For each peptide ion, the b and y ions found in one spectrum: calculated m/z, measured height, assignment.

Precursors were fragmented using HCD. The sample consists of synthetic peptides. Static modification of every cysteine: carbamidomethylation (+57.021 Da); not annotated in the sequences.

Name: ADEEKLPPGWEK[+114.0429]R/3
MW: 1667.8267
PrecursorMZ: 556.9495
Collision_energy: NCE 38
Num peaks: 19
175.119 20 y1
187.071 32 b2
316.114 10 b3
366.693 2 y4^2
392.198 3 b7^2
417.257 39 y2
443.730 29 y6^2
445.157 13 b4
492.257 53 y7^2
546.299 48 y3
573.251 8 b5
686.336 48 b6
732.379 33 y4
783.388 8 b7
789.400 81 y5
886.453 100 y6
937.463 6 b9
983.506 97 y7
1096.590 10 y8

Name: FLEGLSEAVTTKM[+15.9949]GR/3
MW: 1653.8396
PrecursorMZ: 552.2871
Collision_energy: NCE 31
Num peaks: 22
175.119 3 y1
232.140 3 y2
261.160 37 b2
355.187 4 y6^2
379.176 5 y3
390.202 3 b3
404.721 4 y7^2
440.239 11 y8^2
447.224 2 b4
504.761 7 y9^2
507.271 7 y4
548.277 36 y10^2
604.819 11 y11^2
608.318 10 y5
633.330 55 y12^2
697.851 100 y13^2
709.366 37 y6
754.393 17 y14^2
808.435 18 y7
879.472 17 y8
1008.514 6 y9
1095.546 10 y10

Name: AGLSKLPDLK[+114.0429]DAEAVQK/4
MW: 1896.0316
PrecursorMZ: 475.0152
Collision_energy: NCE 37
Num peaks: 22
129.066 41 b2
147.113 50 y1
242.150 11 b3
275.171 60 y2
329.182 7 b4
374.240 41 y3
445.277 69 y4
457.277 9 b5
501.764 9 y8^2
558.306 4 y9^2
570.361 22 b6
574.320 43 y5
626.848 5 b11^2
645.357 56 y6
664.346 36 y11^2
720.888 10 y12^2
760.384 100 y7
782.441 8 b8
1002.521 14 y8
1115.605 7 y9
1230.632 6 y10
1327.685 9 y11

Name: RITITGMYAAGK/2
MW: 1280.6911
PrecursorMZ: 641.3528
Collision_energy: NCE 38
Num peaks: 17
147.113 33 y1
204.134 77 y2
275.171 46 y3
346.208 19 y4
371.240 1 b3
387.221 3 b7^2
468.752 3 b8^2
484.324 4 b4
509.272 5 y5
585.372 3 b5
642.393 54 b6
773.434 100 b7
798.381 1 y8
936.497 44 b8
1007.534 31 b9
1078.571 13 b10
1135.593 10 b11

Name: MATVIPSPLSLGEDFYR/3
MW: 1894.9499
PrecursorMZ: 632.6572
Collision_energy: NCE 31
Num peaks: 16
175.119 22 y1
203.085 35 b2
304.133 13 b3
338.182 7 y2
403.201 6 b4
485.251 21 y3
598.801 11 y10^2
600.278 15 y4
690.843 8 y12^2
729.320 14 y5
786.342 100 y6
899.426 23 y7
986.458 55 y8
1099.542 14 y9
1196.595 6 y10
1380.679 17 y12

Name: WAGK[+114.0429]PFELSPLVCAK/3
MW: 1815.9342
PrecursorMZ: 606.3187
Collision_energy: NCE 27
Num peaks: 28
147.113 1 y1
218.150 1 y2
258.124 11 b2
315.145 2 b3
344.197 53 y6^2
378.181 11 y3
387.713 12 y7^2
401.206 1 b6^2
465.727 6 b7^2
477.249 14 y4
508.776 3 y9^2
522.269 6 b8^2
557.283 16 b4
565.785 5 b9^2
590.333 12 y5
630.836 10 y11^2
687.386 100 y6
751.905 1 y12^2
774.418 40 y7
780.416 4 y13^2
801.404 3 b6
815.935 4 y14^2
887.502 15 y8
930.447 13 b7
1016.544 5 y9
1043.531 6 b8
1130.563 6 b9
1260.666 11 y11

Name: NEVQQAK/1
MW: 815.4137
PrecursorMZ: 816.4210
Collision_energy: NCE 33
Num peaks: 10
147.113 10 y1
218.150 13 y2
244.093 100 b2
343.161 78 b3
346.208 39 y3
471.220 34 b4
474.267 43 y4
573.336 47 y5
599.278 27 b5
670.315 30 b6